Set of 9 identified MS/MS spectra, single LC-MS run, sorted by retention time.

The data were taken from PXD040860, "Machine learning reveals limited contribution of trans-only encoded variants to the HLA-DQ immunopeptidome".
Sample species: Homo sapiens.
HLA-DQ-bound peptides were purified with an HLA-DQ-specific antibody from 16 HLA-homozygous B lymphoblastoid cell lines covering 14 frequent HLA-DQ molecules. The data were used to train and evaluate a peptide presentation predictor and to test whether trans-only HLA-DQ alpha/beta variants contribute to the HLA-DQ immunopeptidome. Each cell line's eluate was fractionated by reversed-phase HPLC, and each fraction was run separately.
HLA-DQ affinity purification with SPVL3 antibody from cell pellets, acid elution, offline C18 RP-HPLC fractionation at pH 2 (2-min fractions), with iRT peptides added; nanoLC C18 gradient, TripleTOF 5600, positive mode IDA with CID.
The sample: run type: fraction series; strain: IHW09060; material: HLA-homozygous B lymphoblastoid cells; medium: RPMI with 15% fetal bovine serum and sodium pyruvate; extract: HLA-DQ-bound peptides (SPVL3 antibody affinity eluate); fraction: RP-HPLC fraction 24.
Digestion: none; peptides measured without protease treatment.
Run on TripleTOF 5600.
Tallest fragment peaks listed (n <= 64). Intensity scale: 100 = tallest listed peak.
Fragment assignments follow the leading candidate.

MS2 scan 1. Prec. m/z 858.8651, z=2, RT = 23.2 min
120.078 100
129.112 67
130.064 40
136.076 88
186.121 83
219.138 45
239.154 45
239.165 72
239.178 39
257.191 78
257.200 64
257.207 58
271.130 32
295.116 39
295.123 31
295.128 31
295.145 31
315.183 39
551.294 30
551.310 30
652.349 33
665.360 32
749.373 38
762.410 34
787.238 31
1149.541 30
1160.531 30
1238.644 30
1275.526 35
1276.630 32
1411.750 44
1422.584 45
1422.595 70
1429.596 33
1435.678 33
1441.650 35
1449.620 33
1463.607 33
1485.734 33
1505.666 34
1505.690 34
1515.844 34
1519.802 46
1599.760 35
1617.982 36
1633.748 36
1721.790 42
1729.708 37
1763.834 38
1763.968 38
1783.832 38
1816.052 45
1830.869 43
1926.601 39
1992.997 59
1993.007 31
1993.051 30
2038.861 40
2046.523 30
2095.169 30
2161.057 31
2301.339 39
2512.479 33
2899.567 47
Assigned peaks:
120.078 → F immonium
136.076 → Y immonium
186.121 → b2
1422.584 → b12
315.183 → b3-H2O
1275.526 → b11
1505.666 → b13-CH4SO
652.349 → b6
295.128 → y2
1160.531 → b10
551.294 → b5
Candidate peptides:
1. GKFAFTTEDYDM[+15.9949]FE 0.90

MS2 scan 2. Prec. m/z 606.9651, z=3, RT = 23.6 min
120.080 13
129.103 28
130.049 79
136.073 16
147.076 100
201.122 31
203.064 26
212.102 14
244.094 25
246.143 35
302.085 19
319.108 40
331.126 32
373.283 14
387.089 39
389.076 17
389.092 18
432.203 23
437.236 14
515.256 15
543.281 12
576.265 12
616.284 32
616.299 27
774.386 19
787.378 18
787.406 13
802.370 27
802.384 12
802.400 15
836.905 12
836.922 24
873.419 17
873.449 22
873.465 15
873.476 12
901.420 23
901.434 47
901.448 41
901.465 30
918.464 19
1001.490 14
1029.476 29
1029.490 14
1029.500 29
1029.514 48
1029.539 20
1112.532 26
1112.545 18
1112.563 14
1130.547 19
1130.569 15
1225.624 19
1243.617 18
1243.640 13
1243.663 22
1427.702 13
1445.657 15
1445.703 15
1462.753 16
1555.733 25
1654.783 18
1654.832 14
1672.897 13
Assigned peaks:
147.076 → y1
130.049 → y1-NH3
246.143 → y2
331.126 → internal SDQ
201.122 → b2
1555.733 → b15-H2O
1225.624 → b12-H2O
774.386 → b7
1654.783 → b16-H2O
1445.703 → b14
1243.640 → b12
120.080 → F immonium
1427.702 → b14-H2O
873.476 → b8
576.265 → y5
Candidate peptides:
1. SLLNAFQVSPDASDQVQ 0.90

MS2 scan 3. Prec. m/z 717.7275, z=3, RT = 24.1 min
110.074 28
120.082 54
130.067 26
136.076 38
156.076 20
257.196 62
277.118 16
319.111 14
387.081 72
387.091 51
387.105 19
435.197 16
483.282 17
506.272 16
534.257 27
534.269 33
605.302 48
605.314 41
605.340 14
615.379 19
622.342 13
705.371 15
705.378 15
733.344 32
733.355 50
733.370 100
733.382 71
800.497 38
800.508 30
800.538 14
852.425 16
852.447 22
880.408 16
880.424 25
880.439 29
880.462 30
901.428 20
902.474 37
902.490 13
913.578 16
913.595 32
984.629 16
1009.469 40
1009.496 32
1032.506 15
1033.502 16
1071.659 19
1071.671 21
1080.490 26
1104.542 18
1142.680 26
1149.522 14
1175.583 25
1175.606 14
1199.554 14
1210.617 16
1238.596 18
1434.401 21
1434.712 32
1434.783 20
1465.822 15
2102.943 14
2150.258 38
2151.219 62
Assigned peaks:
733.370 → b6
120.082 → F immonium
605.302 → b5
1009.469 → b8
136.076 → Y immonium
800.497 → y7
534.269 → b4
880.462 → b16-H2O++
1142.680 → y11
1080.490 → b9
880.424 → b7
615.379 → y5
1071.659 → y10
1238.596 → b11
506.272 → a4
852.425 → a7
984.629 → y9
913.578 → y8
435.197 → b3
705.371 → a6
1149.522 → b10-H2O
Candidate peptides:
1. RDYVAQFEASALGKQLNLK 0.99

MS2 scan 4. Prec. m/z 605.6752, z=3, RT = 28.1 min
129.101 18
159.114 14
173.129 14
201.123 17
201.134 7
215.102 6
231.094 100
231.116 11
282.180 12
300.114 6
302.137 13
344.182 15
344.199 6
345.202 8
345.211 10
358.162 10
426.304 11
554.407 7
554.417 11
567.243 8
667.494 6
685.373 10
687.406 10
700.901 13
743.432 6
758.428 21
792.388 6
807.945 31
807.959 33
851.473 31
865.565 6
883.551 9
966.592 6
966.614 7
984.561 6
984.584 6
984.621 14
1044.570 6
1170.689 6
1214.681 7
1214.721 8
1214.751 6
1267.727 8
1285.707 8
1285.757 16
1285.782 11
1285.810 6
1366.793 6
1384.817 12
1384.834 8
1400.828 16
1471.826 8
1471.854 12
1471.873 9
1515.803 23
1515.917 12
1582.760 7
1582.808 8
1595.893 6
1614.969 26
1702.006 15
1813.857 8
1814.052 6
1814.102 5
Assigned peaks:
231.094 → y2
807.945 → y15++
851.473 → y16++
1515.803 → y14
758.428 → y14++
201.123 → b2
1400.828 → y13
344.182 → y3
173.129 → a2
700.901 → y13++
302.137 → internal SVD
282.180 → b3-H2O
426.304 → internal IKLA
1471.826 → b14
1214.681 → y11
Candidate peptides:
1. ISVDSVTSEIKLAKLPD 0.90

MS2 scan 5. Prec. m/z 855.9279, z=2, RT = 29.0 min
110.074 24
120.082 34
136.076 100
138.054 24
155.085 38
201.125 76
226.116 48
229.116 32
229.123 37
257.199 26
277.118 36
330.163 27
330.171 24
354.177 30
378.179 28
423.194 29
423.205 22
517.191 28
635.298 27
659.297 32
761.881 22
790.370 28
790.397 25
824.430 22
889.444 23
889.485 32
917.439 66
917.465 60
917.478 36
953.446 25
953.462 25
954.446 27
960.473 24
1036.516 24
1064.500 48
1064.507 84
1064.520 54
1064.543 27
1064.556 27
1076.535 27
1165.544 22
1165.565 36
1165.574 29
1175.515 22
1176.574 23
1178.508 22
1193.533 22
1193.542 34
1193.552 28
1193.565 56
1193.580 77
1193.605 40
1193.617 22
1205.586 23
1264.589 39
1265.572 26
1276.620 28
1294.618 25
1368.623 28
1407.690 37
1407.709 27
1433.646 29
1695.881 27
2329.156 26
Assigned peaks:
136.076 → Y immonium
917.439 → b8
1193.565 → b10
1064.520 → b9
155.085 → b2
1407.690 → b12
120.082 → F immonium
1165.574 → a10
1276.620 → b11-H2O
1294.618 → b11
330.171 → internal TLD
1036.516 → a9
1176.574 → b10-NH3
761.881 → b13++
1175.515 → b10-H2O
Candidate peptides:
1. GPYENRTVFETLDIG 0.99

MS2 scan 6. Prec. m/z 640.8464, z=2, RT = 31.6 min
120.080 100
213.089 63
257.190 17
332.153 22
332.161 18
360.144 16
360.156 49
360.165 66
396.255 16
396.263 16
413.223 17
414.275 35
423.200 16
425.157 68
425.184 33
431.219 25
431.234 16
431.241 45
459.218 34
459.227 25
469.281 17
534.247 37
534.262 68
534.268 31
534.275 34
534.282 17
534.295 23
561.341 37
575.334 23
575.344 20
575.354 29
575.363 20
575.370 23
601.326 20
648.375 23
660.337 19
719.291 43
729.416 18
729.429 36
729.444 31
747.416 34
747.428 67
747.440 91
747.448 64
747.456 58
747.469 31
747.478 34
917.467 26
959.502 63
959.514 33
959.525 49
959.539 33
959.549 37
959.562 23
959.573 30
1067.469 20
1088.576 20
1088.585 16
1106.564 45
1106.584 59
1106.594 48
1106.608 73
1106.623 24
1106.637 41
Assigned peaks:
120.080 → F immonium
747.440 → b7
534.262 → y5
1106.584 → b10
959.525 → b9
360.156 → internal PDF
561.341 → b5
729.429 → b7-H2O
414.275 → b4
459.227 → internal VPDF
648.375 → b6
1088.576 → b10-H2O
431.234 → internal FSVP
396.263 → b4-H2O
Candidate peptides:
1. TAKLFSVPDFVG 0.99

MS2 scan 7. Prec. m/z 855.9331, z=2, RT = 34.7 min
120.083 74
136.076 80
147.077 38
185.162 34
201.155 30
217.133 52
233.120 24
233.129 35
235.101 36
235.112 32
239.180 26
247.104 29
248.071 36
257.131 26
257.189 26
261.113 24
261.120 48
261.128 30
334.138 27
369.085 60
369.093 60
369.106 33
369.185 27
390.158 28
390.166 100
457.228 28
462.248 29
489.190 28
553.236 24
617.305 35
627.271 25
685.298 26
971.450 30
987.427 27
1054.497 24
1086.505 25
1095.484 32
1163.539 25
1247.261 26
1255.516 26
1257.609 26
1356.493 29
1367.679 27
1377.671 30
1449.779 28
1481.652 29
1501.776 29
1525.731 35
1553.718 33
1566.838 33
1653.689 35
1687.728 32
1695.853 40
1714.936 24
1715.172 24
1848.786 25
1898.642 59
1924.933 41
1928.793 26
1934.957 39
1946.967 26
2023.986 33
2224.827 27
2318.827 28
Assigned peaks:
120.083 → F immonium
235.112 → a2
1377.671 → b11
247.104 → y2
462.248 → y4
334.138 → y3
1163.539 → y10
Candidate peptides:
1. DFREFVNNNIKSNN 0.90

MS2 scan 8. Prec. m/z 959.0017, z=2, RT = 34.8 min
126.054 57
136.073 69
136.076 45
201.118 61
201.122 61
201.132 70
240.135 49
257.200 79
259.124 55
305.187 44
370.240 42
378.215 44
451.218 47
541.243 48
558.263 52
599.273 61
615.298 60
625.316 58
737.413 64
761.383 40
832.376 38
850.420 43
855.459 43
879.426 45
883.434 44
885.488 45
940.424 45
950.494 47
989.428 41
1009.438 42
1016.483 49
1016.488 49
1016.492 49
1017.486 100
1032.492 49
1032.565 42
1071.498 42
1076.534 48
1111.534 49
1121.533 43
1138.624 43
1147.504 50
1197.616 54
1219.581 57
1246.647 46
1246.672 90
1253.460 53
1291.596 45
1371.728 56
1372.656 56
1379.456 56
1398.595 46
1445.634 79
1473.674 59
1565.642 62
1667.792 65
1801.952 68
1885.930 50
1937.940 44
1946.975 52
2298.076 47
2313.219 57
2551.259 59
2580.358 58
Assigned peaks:
1801.952 → y16
737.413 → y13++
201.122 → a2
615.298 → y11-NH3++
1371.728 → b12
558.263 → b5
1111.534 → b10-H2O
1032.492 → y9
541.243 → b5-NH3
950.494 → parent-NH3++
1246.647 → y11
885.488 → b8
305.187 → y3
Candidate peptides:
1. DLTNNITLEDLEQLKSA 0.90

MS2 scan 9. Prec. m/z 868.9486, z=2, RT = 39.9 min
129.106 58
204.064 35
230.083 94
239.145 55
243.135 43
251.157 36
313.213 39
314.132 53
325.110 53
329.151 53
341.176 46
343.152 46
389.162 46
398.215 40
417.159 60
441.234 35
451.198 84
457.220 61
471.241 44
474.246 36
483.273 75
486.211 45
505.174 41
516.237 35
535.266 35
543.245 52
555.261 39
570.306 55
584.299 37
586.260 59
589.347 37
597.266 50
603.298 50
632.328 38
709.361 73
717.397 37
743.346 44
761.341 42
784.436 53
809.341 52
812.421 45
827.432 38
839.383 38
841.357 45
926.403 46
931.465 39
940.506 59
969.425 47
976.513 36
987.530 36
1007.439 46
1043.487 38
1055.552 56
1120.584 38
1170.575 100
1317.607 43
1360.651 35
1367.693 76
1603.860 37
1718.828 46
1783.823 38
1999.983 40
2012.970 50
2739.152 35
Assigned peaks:
230.083 → b2
457.220 → b4
940.506 → b9
1055.552 → b10
570.306 → b5
329.151 → b3
784.436 → b7
1603.860 → y16-H2O
1360.651 → b13
535.266 → y6
Candidate peptides:
1. DNVQLITGVDFTGTTVG 0.99